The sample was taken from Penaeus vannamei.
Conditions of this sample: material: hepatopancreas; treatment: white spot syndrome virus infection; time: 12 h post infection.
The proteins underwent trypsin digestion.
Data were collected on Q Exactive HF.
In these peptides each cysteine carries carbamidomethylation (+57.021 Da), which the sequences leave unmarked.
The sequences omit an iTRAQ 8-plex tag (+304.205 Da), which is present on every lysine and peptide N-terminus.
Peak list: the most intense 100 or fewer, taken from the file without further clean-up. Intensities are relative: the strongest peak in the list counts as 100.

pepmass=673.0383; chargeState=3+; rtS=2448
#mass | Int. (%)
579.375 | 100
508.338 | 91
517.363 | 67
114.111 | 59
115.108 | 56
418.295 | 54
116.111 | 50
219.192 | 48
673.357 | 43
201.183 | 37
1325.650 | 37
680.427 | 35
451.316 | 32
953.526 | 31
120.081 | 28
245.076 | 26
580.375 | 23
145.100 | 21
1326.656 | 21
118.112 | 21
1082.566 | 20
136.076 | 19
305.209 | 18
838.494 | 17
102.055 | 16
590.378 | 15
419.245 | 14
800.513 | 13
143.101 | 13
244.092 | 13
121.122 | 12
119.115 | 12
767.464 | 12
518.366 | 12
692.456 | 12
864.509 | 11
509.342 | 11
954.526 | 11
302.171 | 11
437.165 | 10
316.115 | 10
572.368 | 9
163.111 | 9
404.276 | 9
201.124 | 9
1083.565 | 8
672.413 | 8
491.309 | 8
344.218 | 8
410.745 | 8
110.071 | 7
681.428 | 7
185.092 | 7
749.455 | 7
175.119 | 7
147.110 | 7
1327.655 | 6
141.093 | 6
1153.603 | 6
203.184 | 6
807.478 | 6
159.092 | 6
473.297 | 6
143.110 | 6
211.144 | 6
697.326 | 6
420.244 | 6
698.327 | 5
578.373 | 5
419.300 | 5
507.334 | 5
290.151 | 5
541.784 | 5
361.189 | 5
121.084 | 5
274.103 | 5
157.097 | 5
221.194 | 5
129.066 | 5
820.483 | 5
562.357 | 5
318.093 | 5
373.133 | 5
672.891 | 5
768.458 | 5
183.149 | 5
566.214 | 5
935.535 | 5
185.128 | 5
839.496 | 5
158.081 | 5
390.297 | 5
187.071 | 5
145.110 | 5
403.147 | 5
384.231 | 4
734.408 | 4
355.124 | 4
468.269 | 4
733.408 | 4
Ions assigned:
- 451.32: y1 +K
- 508.34: y2 +G
- 579.38: y3 +A
- 692.46: y4 +I
- 807.48: y5 +D
- 864.51: y6 +G
- 935.54: y7 +A
- 468.27: y7++
- 418.30: b1 +L
- 517.36: b2 +V
- 680.43: b3 +Y
- 767.46: b4 +S
- 838.49: b5 +A
- 953.53: b6 +D
- 1082.57: b7 +E
- 1153.60: b8 +A
- 1325.65: b10 +GD
- 491.31: y2-NH3
- 749.46: b4-H2O
- 820.48: b5-H2O
- 390.30: a1
- 129.07: int(AG)
- 185.13: int(IA)
- 187.07: int(AD)
- 244.09: int(AGD)
- 245.08: int(DE)
- 274.10: int(SAD)
- 316.12: int(ADE)
- 373.13: int(DEAG)
- 403.15: int(SADE)
- 437.17: int(YSAD)
- 102.06: immonium E
- 136.08: immonium Y
- 305.21: cleaved tag
- 114.11: reporter
- 115.11: reporter
- 116.11: reporter
- 118.11: reporter
- 119.12: reporter
- 121.12: reporter
- 419.30: b1 M+1
- 509.34: y2 M+1
- 518.37: b2 M+1
- 580.38: y3 M+1
- 681.43: b3 M+1
- 839.50: b5 M+1
- 954.53: b6 M+1
- 1083.57: b7 M+1
- 1326.66: b10 M+1
- 1327.66: b10 M+2
Candidate: LVYSADEAGDIAGK, secure
Modifications: only the fixed ones
Chemical formula: C75[13C]14H145N21[15N]2O29
Precursor mass error: -2.9 ppm
Intensity explained: 68%
Backbone bonds with an ion: 13 of 13
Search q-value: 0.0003
Source protein: Succinate--CoA ligase [ADP-forming] subunit beta, mitochondrial (C7M84_000500, A0A3R7SY44)
Location: 109-122
Organism: Penaeus vannamei
Observed mass: 2016.093 Da
Stretches of unproven order: none